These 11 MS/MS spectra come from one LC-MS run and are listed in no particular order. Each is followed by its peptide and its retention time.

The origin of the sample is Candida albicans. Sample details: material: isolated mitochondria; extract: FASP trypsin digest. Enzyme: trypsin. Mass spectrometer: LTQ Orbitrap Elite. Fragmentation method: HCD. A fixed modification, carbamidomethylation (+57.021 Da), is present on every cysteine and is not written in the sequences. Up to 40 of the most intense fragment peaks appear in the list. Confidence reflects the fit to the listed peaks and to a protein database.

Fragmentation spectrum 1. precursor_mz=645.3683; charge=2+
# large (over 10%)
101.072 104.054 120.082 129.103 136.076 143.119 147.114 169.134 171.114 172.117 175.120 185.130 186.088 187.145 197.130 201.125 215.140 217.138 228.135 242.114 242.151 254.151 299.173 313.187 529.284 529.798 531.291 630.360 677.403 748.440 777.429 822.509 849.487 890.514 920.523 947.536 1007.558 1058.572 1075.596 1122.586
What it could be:
  TLQGLFVLNER - very high, 99%
Peak labels:
175.120: y1
531.291: y4
630.360: y5
777.429: y6
890.514: y7
947.536: y8
1075.596: y9
215.140: b2
1058.572: y9-NH3
197.130: b2-H2O
187.145: a2
143.119: GL-CO internal
171.114: GL internal
186.088: QG internal
228.135: LN internal
242.151: LQ internal
299.173: LQG internal
101.072: immonium Q
120.082: immonium F
Elution time: 112.8 minutes

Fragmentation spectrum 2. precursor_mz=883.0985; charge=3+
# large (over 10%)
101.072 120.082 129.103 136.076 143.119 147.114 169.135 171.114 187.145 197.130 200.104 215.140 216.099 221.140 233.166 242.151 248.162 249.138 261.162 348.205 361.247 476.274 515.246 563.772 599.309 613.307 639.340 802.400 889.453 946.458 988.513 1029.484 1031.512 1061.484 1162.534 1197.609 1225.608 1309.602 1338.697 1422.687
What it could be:
  GLAQQMERDPVLFTDGSYYDLTK - very high, 99%
Peak labels:
147.114: y1
248.162: y2
361.247: y3
476.274: y4
639.340: y5
802.400: y6
946.458: y8
1061.484: y9
1162.534: y10
1309.602: y11
1422.687: y12
171.114: b2
242.151: b3
1029.484: b9
515.246: b9++
563.772: b10++
1225.608: b11
613.307: b11++
1338.697: b12
129.103: y1-H2O
143.119: a2
1197.609: a11
169.135: PV-CO internal
187.145: LT-CO internal
197.130: PV internal
200.104: AQ internal
215.140: LT internal
233.166: LF-CO internal
261.162: LF internal
101.072: immonium Q
120.082: immonium F
136.076: immonium Y
Elution time: 122.3 minutes

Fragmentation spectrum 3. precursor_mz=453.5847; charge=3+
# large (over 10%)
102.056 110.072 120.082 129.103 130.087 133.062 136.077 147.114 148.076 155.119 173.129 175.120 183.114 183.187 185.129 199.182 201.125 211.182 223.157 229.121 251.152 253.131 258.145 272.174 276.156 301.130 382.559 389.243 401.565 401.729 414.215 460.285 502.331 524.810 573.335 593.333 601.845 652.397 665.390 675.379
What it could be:
  DQSLLHYILEK - very high, 99%
Peak labels:
147.114: y1
276.156: y2
389.243: y3
502.331: y4
665.390: y5
401.729: y6++
129.103: y1-H2O
130.087: y1-NH3
258.145: y2-H2O
414.215: LHY internal
102.056: immonium E
110.072: immonium H
136.077: immonium Y
Elution time: 117.2 minutes

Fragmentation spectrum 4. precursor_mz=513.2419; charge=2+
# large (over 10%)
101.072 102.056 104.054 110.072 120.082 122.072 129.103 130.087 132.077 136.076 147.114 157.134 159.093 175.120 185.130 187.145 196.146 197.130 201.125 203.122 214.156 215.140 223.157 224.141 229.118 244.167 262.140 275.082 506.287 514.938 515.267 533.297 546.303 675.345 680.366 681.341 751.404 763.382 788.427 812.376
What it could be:
  NCAFGTIDK - very high, 99%
Peak labels:
147.114: y1
262.140: y2
533.297: y5
680.366: y6
751.404: y7
275.082: b2
129.103: y1-H2O
130.087: y1-NH3
120.082: immonium F
Elution time: 43.0 minutes

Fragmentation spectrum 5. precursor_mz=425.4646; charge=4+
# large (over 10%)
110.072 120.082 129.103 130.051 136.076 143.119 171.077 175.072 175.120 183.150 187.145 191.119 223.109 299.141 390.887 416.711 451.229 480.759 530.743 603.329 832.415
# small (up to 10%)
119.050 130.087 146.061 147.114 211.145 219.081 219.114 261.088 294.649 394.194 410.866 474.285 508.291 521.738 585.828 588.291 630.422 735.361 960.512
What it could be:
  DSYYPIKPFHFER - very high, 99%
Peak labels:
175.120: y1
451.229: y3
588.291: y4
294.649: y4++
735.361: y5
832.415: y6
416.711: y6++
960.512: y7
480.759: y7++
585.828: y9++
390.887: y9+++
175.072: a2
183.150: PI-CO internal
211.145: PI internal
110.072: immonium H
120.082: immonium F
136.076: immonium Y
Elution time: 86.7 minutes

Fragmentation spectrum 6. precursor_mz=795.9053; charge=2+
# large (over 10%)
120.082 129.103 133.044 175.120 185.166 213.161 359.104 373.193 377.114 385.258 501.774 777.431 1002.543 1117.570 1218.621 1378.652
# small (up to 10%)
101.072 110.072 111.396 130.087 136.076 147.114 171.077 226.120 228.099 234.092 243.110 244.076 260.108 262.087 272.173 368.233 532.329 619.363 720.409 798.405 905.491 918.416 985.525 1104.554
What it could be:
  IVCTDPQGTSFPLR - very high, 99%
Peak labels:
175.120: y1
385.258: y3
532.329: y4
619.363: y5
720.409: y6
777.431: y7
905.491: y8
1002.543: y9
501.774: y9++
1117.570: y10
1218.621: y11
1378.652: y12
213.161: b2
373.193: b3
368.233: y3-NH3
985.525: y9-NH3
185.166: a2
226.120: PQ internal
234.092: CT-CO internal
244.076: CT-H2O internal
260.108: VC internal
262.087: CT internal
359.104: CTD-H2O internal
377.114: CTD internal
101.072: immonium Q
120.082: immonium F
133.044: immonium C(cam)
Elution time: 75.3 minutes

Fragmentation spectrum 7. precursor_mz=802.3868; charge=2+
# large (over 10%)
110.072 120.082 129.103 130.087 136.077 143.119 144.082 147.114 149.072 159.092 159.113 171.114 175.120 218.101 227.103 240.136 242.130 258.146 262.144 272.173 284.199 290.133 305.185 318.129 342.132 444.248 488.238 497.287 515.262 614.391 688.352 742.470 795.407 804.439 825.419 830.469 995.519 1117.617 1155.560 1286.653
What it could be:
  WMYQGLHSLPEDK - very high, 99%
Peak labels:
147.114: y1
262.144: y2
488.238: y4
688.352: y6
825.419: y7
995.519: y9
1286.653: y11
318.129: b2
129.103: y1-H2O
130.087: y1-NH3
290.133: a2
342.132: PED internal
110.072: immonium H
136.077: immonium Y
159.092: immonium W
Elution time: 76.9 minutes

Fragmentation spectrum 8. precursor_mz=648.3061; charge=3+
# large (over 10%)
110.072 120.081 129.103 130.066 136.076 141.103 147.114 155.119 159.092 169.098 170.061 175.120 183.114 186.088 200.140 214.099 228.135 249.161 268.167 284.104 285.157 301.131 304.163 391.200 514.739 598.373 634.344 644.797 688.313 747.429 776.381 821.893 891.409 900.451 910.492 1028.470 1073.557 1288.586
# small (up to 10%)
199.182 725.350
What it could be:
  WNPAVSPYHDLTEEER - very high, 99%
Peak labels:
175.120: y1
304.163: y2
776.381: y6
891.409: y7
1028.470: y8
514.739: y8++
1288.586: y10
644.797: y10++
688.313: y11++
821.893: y14++
301.131: b2
284.104: b2-NH3
268.167: PAV internal
110.072: immonium H
136.076: immonium Y
159.092: immonium W
Elution time: 77.2 minutes

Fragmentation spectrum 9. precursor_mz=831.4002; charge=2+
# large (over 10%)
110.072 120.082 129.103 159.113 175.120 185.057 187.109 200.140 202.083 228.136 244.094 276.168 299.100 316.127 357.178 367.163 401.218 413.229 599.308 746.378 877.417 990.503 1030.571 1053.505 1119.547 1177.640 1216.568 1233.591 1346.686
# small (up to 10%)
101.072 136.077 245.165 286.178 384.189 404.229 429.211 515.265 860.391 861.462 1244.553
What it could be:
  SNNINEIMFWHTR - very high, 99%
Peak labels:
175.120: y1
276.168: y2
413.229: y3
599.308: y4
746.378: y5
877.417: y6
990.503: y7
1119.547: y8
1233.591: y9
1346.686: y10
202.083: b2
316.127: b3
429.211: b4
860.391: y6-NH3
1216.568: y9-NH3
185.057: b2-NH3
299.100: b3-NH3
401.218: a4
200.140: NI-CO internal
228.136: NI internal
244.094: NE internal
357.178: INE internal
110.072: immonium H
120.082: immonium F
Elution time: 99.7 minutes

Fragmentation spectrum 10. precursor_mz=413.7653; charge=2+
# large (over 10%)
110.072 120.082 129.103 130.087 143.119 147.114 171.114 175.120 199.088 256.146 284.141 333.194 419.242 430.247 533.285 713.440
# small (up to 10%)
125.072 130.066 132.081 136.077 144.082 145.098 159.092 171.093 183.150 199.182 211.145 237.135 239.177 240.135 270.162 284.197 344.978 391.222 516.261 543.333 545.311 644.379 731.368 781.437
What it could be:
  IGLIPWK - very high, 99%
Peak labels:
147.114: y1
333.194: y2
430.247: y3
543.333: y4
713.440: y6
171.114: b2
284.197: b3
129.103: y1-H2O
130.087: y1-NH3
143.119: a2
183.150: IP-CO internal
211.145: IP internal
256.146: PW-CO internal
284.141: PW internal
159.092: immonium W
Elution time: 102.0 minutes

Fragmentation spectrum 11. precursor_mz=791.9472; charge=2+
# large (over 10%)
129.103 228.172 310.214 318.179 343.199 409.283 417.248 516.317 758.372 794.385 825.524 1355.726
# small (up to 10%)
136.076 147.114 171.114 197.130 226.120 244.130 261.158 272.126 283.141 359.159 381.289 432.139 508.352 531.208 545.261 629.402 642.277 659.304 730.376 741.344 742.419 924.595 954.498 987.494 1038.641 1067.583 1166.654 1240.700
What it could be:
  VKDSDNVPVLVVGNK - very high, 99%
Peak labels:
147.114: y1
261.158: y2
318.179: y3
417.248: y4
516.317: y5
629.402: y6
825.524: y8
924.595: y9
1038.641: y10
1240.700: y12
1355.726: y13
742.419: y14++
228.172: b2
343.199: b3
545.261: b5
659.304: b6
758.372: b7
954.498: b9
1067.583: b10
1166.654: b11
129.103: y1-H2O
244.130: y2-NH3
642.277: b6-NH3
741.344: b7-NH3
730.376: a7
197.130: VP internal
310.214: PVL internal
409.283: VPVL internal
432.139: DSDN internal
508.352: PVLVV internal
Elution time: 60.4 minutes